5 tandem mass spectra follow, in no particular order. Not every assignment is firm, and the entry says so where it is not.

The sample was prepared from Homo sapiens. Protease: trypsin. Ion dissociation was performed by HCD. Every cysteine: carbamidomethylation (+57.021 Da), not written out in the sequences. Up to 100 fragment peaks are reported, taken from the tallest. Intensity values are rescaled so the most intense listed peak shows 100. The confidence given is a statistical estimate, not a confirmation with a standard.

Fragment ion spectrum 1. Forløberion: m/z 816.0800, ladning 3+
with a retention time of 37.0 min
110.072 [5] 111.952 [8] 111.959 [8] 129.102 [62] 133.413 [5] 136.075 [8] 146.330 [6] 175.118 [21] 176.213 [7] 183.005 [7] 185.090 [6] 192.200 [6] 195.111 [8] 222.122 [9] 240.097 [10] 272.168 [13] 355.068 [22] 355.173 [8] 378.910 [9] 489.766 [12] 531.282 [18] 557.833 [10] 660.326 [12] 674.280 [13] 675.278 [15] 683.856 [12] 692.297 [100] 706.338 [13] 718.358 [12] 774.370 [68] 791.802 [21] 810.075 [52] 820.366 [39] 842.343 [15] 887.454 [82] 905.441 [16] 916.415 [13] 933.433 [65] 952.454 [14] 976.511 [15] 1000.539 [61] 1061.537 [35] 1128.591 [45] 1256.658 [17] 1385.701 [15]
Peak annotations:
y1 +R: 175.118
y4 +ENL: 531.282
y5 +E: 660.326
y6 +N: 774.370
y7 +L: 887.454
y8 +L: 1000.539
y9 +Q: 1128.591
y10 +Q: 1256.658
y11 +Q[+0.9840]: 1385.701
b5: 692.297
b6 +Q: 820.366
b7 +L: 933.433
b8 +K: 1061.537
b5-H2O: 674.280
b5-NH3: 675.278
b7-NH3: 916.415
a7: 905.441
parent-H2O 3+: 810.075
Y immonium: 136.075
Assignment: QRYEDQLKQ[+0.9840]QQLLNEENLR
Assignment confidence: 0.80
Runners-up: QRYEDQLKQQ[+0.9840]QLLNEENLR (prob. 0.10); QRYEDQLKQQQLLNEENLR at M+1 (prob. 0.05)

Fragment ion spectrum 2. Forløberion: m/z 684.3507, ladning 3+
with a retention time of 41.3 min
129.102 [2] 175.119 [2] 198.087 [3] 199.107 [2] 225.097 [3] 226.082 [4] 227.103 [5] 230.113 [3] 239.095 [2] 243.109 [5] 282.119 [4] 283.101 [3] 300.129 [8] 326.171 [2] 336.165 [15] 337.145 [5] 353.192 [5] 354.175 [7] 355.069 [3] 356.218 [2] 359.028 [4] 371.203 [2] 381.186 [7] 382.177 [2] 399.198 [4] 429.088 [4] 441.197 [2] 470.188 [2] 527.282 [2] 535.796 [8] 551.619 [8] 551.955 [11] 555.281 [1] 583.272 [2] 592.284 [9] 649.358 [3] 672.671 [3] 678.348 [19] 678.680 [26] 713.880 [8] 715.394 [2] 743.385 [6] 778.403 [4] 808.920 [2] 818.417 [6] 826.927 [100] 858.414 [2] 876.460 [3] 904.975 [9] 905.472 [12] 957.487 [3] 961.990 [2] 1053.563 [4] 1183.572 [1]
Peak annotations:
y1 +R: 175.119
y9 2+: 535.796
y11 2+ +NL: 649.358
y12 2+ +E: 713.880
y13 2+ +E: 778.403
y14 2+ +P: 826.927
y15 2+ +V: 876.460
y16 2+ +G: 904.975
y17 2+ +N: 961.990
b2 +QN: 243.109
b3 +G: 300.129
b4 +V: 399.198
y9-NH3: 1053.563
y9-NH3 2+: 527.282
y14-NH3 2+: 818.417
b2-H2O: 225.097
b2-NH3: 226.082
b3-H2O: 282.119
b3-NH3: 283.101
b4-H2O: 381.186
a4: 371.203
parent-H2O 3+: 678.348
parent-NH3 3+: 678.680
internal-PE-CO: 199.107
internal-PE: 227.103
internal-VPE: 326.171
internal-PEEN: 470.188
internal-PEENL: 583.272
y16 2+ isotope: 905.472
Assignment: QNGVPEENLPPIRNGNFR
Assignment confidence: 0.99
Calculated mass: 2050.0344 Da | Mass error: -2.0 ppm | Bonds covered: 9 of 17 | Source protein: RNA polymerase II-associated protein 3 (RPAP3, Q9H6T3) | Residues the ladder does not order: N8-L9, P10-F17

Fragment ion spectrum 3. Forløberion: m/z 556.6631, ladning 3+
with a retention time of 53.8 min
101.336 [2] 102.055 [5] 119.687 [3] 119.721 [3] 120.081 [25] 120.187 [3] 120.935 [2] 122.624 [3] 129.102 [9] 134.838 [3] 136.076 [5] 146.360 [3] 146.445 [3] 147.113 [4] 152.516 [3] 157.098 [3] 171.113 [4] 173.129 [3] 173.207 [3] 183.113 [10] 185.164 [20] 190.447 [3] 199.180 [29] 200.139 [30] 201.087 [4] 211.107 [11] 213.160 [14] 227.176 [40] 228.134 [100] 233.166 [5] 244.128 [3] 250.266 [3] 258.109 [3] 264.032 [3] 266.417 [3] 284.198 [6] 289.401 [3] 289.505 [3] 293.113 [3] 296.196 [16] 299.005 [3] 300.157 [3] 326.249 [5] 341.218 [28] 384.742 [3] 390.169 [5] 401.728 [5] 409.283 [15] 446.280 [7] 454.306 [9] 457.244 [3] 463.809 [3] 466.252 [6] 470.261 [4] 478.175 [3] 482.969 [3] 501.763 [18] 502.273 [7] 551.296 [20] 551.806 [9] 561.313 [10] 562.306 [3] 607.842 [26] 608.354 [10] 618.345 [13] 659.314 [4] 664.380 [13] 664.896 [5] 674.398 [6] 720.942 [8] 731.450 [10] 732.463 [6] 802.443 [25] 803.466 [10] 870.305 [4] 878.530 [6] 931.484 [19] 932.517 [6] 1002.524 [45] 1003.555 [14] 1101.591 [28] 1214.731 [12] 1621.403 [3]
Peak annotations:
y1 +K: 147.113
y8: 802.443
y8 2+: 401.728
y9 +E: 931.484
y9 2+: 466.252
y10 +A: 1002.524
y10 2+: 501.763
y11 +V: 1101.591
y11 2+: 551.296
y12 2+ +I: 607.842
y13 2+ +I: 664.380
b2 +LN: 228.134
b3 +I: 341.218
b4 +I: 454.306
y1-H2O: 129.102
y9-H2O 2+: 457.244
b2-NH3: 211.107
a2: 200.139
internal-VA: 171.113
internal-IV-CO: 185.164
internal-II-CO: 199.180
internal-AE: 201.087
internal-IV: 213.160
internal-II: 227.176
internal-DK: 244.128
internal-AEG: 258.109
internal-IVA: 284.198
internal-VAE: 300.157
E immonium: 102.055
Assignment: LNIIIVAEGAIDKNGK
Assignment confidence: 0.99
Calculated mass: 1666.9618 Da | Mass error: +3.4 ppm | Bonds covered: 8 of 15 | Source protein: ATP-dependent 6-phosphofructokinase, muscle type (PFKM, P08237) | Residues the ladder does not order: L1-N2, G9-G15

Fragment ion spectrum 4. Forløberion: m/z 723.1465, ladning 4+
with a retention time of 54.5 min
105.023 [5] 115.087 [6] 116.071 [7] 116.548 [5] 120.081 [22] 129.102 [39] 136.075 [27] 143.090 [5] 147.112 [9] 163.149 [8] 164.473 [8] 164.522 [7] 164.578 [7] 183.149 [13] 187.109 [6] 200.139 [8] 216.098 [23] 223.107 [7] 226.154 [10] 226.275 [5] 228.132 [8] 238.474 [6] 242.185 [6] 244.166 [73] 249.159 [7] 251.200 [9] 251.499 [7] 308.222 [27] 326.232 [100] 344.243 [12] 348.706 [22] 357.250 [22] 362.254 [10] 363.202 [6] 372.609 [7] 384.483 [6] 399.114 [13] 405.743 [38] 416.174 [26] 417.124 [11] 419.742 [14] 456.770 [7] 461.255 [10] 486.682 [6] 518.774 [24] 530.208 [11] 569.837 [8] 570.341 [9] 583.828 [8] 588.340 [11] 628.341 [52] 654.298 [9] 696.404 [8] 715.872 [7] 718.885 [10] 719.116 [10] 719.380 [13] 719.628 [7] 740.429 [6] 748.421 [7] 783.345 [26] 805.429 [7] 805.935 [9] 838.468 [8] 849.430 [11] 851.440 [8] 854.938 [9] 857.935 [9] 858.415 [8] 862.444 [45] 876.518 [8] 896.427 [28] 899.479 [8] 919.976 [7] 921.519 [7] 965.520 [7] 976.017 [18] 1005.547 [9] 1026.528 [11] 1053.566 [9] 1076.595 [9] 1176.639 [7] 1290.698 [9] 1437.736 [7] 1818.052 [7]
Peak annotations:
y1 +K: 147.112
y2 +P: 244.166
y3 +I: 357.250
y6 +YLD: 748.421
y7 +K: 876.518
y8 +E: 1005.547
y9 +A: 1076.595
y10 2+ +V: 588.340
y11 +D: 1290.698
y12 +F: 1437.736
y12 2+: 719.380
y14 2+ +TA: 805.429
y15 2+ +N: 862.444
y17 2+ +NL: 976.017
y18 2+ +T: 1026.528
b5: 628.341
b6 2+ +P: 363.202
b7 +L: 838.468
b7 2+: 419.742
b9 +TN: 1053.566
b10 2+ +L: 583.828
b12 3+ +NT: 461.255
b15 2+ +AFD: 857.935
y1-H2O: 129.102
y2-H2O: 226.154
y4-NH3 2+: 228.132
b8-H2O: 921.519
b9-NH3 2+: 518.774
b15-NH3 2+: 849.430
parent-NH3 4+: 718.885
internal-TN: 216.098
F immonium: 120.081
Y immonium: 136.075
y14 2+ isotope: 805.935
Assignment: LRKDDPLTNLNTAFDVAEKYLDIPK
Assignment confidence: 0.99
Calculated mass: 2888.5284 Da | Mass error: +9.9 ppm | Bonds covered: 18 of 24 | Source protein: Alpha-actinin-1 (ACTN1, P12814) | Residues the ladder does not order: L1-D5, Y20-D22

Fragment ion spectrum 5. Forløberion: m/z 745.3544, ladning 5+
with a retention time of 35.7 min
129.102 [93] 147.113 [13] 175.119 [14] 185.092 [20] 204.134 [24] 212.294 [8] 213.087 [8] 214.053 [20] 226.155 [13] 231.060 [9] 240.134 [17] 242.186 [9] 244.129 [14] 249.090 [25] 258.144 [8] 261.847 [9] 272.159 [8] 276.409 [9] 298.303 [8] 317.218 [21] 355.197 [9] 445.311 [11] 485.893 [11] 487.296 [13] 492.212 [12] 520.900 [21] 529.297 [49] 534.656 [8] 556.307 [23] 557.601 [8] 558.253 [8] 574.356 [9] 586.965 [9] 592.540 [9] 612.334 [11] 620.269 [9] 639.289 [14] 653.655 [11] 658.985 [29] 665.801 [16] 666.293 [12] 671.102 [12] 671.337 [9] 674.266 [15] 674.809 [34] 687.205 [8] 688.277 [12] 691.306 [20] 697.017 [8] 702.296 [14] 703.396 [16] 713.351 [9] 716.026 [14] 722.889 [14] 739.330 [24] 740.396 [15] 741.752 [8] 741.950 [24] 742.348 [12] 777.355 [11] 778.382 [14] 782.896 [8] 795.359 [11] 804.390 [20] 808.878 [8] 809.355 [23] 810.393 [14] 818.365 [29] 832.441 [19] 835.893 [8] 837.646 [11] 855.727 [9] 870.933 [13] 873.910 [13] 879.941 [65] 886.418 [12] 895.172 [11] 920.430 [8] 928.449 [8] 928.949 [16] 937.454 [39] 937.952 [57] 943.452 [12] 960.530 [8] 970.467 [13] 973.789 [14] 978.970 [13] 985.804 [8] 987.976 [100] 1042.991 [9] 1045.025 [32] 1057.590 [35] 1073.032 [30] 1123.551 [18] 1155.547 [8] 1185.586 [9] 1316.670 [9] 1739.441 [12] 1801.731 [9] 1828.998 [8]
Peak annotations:
y1 +K: 147.113
y2 +G: 204.134
y3 +L: 317.218
y4 +K: 445.311
y5 +E: 574.356
y6 +E: 703.396
y7 +E: 832.441
y8 +K: 960.530
y9 +P: 1057.590
y9 2+: 529.297
y15 2+: 879.941
y15 3+: 586.965
y16 2+ +D: 937.454
y17 2+ +T: 987.976
y17 3+: 658.985
y19 2+ +GL: 1073.032
y20 2+ +T: 1123.551
y26 3+: 973.789
b2 +TM[+15.9949]: 249.090
b4 +KD: 492.212
b5 +Q: 620.269
b6 +A: 691.306
b7 +L: 804.390
b11 2+: 639.289
b12 2+ +A: 674.809
b13 2+ +E: 739.330
b15 2+ +TG: 818.365
y1-H2O: 129.102
y15-H2O 2+: 870.933
y16-H2O 2+: 928.449
y16-NH3 2+: 928.949
y17-H2O 2+: 978.970
b2-CH4SO: 185.092
b7-CH4SO: 740.396
b12-H2O 2+: 665.801
b12-NH3 2+: 666.293
b15-H2O 2+: 809.355
parent-H2O 5+: 741.752
parent-NH3 5+: 741.950
internal-PK: 226.155
internal-DD: 231.060
internal-EK-H2O: 240.134
internal-LK: 242.186
internal-KD: 244.129
internal-EK: 258.144
internal-TGL: 272.159
internal-EPK: 355.197
y16 2+ isotope: 937.952
Assignment: TM[+15.9949]KDQALKDDDAETGLTDGEEKEEPKEEEKLGK
Assignment confidence: 0.99
Calculated mass: 3721.7364 Da | Mass error: -0.2 ppm | Bonds covered: 22 of 32 | Source protein: Synaptotagmin-1 (SYT1, P21579) | Residues the ladder does not order: T1-M2, K3-D4, K8-D11, G19-E24